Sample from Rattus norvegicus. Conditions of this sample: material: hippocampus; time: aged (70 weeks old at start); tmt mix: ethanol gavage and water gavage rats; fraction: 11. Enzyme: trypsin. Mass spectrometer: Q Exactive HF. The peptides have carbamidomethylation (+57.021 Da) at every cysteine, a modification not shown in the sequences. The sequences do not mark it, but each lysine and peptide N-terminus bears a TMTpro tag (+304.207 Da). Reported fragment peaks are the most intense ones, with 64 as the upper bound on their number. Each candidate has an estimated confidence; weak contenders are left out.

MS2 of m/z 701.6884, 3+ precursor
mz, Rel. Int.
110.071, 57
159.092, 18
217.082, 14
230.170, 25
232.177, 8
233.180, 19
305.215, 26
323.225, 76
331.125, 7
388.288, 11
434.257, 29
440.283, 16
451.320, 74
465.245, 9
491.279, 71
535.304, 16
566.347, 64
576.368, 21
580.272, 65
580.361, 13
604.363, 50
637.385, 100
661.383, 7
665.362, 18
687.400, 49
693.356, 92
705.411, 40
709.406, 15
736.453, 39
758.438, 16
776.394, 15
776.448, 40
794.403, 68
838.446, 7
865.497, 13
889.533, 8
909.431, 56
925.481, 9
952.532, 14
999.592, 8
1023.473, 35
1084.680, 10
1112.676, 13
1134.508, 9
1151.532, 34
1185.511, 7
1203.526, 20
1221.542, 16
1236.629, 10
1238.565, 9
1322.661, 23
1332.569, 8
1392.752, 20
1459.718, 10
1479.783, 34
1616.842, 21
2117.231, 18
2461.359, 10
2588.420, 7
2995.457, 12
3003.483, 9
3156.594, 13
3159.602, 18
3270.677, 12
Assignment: CDITDNQSEVADK, probability 0.99
Modifications: only the fixed ones; Precursor error: -0.6 ppm; Matched intensity: 46%; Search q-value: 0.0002; Source protein: Nuclear pore complex protein Nup93 (Nup93, Q66HC5); Residues: 397-409; Protein's organism: Rattus norvegicus; Precursor neutral mass: 2102.043 Da; Residues whose order the peaks leave open: none
Identified fragments: [(451.320, "y1 +K"), (566.347, "y2 +D"), (637.385, "y3 +A"), (736.453, "y4 +V"), (865.497, "y5 +E"), (952.532, "y6 +S"), (465.245, "b1 +C"), (580.272, "b2 +D"), (693.356, "b3 +I"), (794.403, "b4 +T"), (909.431, "b5 +D"), (1023.473, "b6 +N"), (1151.532, "b7 +Q"), (1238.565, "b8 +S"), (776.394, "b4-H2O"), (1134.508, "b7-NH3"), (1221.542, "b8-NH3"), (665.362, "a3"), (217.082, "int TD"), (331.125, "int TDN"), (305.215, "intact tag")]